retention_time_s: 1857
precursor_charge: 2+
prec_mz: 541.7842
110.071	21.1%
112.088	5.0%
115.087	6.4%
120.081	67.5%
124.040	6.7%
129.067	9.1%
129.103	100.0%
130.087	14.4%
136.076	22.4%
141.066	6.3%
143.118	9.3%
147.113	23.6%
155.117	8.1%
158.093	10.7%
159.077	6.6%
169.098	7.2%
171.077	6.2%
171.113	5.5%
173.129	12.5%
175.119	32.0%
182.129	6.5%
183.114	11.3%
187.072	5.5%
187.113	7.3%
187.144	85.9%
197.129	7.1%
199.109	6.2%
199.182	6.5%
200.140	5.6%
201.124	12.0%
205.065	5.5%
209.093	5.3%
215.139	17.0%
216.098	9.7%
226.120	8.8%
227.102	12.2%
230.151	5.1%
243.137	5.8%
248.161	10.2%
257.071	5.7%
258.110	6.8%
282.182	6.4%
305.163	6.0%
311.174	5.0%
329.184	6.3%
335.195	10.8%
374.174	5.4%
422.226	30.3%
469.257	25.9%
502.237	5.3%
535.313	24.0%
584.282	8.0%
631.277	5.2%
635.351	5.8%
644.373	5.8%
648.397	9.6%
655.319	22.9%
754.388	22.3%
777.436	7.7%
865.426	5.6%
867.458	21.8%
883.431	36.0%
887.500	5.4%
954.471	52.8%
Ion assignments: {"imm F": 120.081, "y8": 954.471, "y7": 883.431, "y1": 175.119, "y3": 469.257, "y5": 655.319, "y6": 754.388, "b2-NH3": 183.114, "y1-NH3": 158.093, "y4": 584.282, "b2-H2O": 182.129, "b3": 329.184, "y2-NH3": 305.163, "b2": 200.140, "y7-H2O": 865.426, "b3-H2O": 311.174, "imm R-NH3": 112.088}
Top hit: KAEVADFFR (99%)
Modified residues: none
Theoretical neutral mass: 1081.5556 Da
Precursor error: -1.7 ppm
Explained intensity: 34%
Stretches of unproven order: none

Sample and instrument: The sample comes from Triticum aestivum. Proteolysis was carried out with trypsin. Fragmentation | HCD.